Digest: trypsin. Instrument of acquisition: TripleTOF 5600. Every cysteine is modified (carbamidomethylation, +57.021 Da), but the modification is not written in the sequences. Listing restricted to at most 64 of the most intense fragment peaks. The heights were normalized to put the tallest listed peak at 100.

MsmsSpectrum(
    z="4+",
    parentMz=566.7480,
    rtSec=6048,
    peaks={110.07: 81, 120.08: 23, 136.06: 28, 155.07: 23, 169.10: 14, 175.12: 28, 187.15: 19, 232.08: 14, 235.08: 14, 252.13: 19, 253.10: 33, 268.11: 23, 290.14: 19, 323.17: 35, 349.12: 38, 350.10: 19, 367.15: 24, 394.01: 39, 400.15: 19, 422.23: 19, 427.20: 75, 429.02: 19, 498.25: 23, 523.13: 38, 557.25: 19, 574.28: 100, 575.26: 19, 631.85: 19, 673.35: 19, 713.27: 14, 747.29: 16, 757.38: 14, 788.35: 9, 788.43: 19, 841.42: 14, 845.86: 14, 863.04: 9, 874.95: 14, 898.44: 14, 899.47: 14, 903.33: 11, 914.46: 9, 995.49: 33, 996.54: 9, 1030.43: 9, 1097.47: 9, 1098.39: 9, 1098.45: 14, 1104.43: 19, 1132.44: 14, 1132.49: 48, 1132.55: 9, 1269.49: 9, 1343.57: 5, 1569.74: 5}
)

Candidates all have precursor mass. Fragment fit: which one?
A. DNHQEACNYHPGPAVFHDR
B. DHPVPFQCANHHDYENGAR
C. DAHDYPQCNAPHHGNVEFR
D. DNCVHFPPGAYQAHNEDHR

A
Number of matched b and y ions: 12 for A, 2 for B, 4 for C and 2 for D.

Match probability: 99%
Explained peaks: 175.12 y1 | 290.14 y2 | 427.20 y3 | 574.28 y4 | 673.35 y5 | 841.42 y7 | 898.44 y8 | 995.49 y9 | 498.25 y9(2+) | 1132.55 y10 | 1269.49 b10 | 845.86 b15(2+) | 557.25 y4-NH3 | 350.10 b3-NH3 | 1132.49 parent(2+) | 169.10 int. PA | 252.13 int. PGP | 110.07 imm(H) | 120.08 imm(F)